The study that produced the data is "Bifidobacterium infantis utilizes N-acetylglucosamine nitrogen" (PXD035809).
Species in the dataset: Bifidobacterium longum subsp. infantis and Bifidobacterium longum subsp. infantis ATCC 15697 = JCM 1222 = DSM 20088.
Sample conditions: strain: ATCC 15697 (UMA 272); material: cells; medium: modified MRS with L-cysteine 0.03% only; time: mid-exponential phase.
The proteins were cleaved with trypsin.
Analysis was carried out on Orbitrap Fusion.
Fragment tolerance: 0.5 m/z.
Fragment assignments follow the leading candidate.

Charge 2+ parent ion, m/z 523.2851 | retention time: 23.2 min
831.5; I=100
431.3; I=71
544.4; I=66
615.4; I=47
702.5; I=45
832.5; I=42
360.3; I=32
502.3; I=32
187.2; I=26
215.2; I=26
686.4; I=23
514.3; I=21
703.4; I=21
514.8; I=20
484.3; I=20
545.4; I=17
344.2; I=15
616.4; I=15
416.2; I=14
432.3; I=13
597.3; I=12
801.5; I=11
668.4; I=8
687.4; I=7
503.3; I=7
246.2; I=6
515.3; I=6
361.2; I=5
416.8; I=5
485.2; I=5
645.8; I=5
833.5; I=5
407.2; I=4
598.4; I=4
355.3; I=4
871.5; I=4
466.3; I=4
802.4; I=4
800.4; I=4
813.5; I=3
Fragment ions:
246.2	y(2) +AR
360.3	y(3) +N
544.4	y(5) +IA
615.4	y(6) +A
702.5	y(7) +S
831.5	y(8) +E
416.2	y(8)^2
215.2	b(2) +TL
344.2	b(3) +E
502.3	b(5) +SA
686.4	b(7) +IA
800.4	b(8) +N
871.5	b(9) +A
813.5	y(8)-18
407.2	y(8)-18^2
484.3	b(5)-18
597.3	b(6)-18
668.4	b(7)-18
187.2	a(2)
431.3	y(4) or b(4)
514.3	precursor-18^2
361.2	y(3) isotope
485.2	b(5)-18 isotope
503.3	b(5) isotope
545.4	y(5) isotope
616.4	y(6) isotope
687.4	b(7) isotope
703.4	y(7) isotope
832.5	y(8) isotope
Best match: TLESAIANAR, confident
Chemical formula: C43H76N14O16
Theoretical neutral mass: 1044.5564 Da
Precursor mass error: -0.7 ppm
Explained intensity: 90%
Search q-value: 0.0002
From protein: Large ribosomal subunit protein uL22 (rplV, B7GND5)
Species: Bifidobacterium longum
Residues whose order the peaks leave open: T1-L2, I6-A7